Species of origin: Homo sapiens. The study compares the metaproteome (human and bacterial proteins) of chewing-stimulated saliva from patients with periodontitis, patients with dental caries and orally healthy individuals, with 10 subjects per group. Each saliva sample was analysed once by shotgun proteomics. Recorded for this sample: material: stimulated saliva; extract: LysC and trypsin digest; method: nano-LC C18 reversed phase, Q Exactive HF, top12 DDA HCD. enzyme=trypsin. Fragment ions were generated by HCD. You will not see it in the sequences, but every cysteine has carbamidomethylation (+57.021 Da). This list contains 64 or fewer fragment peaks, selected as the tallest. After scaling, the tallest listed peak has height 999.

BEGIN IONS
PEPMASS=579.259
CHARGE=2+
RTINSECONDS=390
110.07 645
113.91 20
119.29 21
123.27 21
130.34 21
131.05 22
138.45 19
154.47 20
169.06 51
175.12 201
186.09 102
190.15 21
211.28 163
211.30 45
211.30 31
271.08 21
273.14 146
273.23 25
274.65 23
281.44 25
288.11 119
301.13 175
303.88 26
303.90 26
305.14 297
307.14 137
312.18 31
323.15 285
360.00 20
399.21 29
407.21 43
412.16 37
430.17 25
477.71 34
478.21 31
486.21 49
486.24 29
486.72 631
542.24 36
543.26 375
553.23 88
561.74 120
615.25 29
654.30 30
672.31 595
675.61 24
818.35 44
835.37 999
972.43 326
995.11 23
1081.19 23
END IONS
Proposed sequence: GQHYEGSSHR
Assignment confidence: 0.99
Alternatives: none
Modifications: none
Monoisotopic mass: 1156.5010 Da
Share of listed intensity explained: 82%
Bond coverage: 8 of 9
Protein: Cornulin (CRNN, Q9UBG3)
Position in protein: 129-138
Organism: Homo sapiens
Neutral mass: 1156.503 Da
Stretches of unproven order: G1-Q2
What each peak is:
175.12	y1
312.18	y2
399.21	y3
486.24	y4
543.26	y5
672.31	y6
835.37	y7
972.43	y8
486.72	y8 2+
186.09	b2
323.15	b3
486.21	b4
615.25	b5
654.30	y6-H2O
818.35	y7-NH3
477.71	y8-H2O 2+
478.21	y8-NH3 2+
542.24	y9-NH3 2+
169.06	b2-NH3
305.14	b3-H2O
273.14	int HY-CO
301.13	int HY
412.16	int HYE-H2O
430.17	int HYE
110.07	imm. H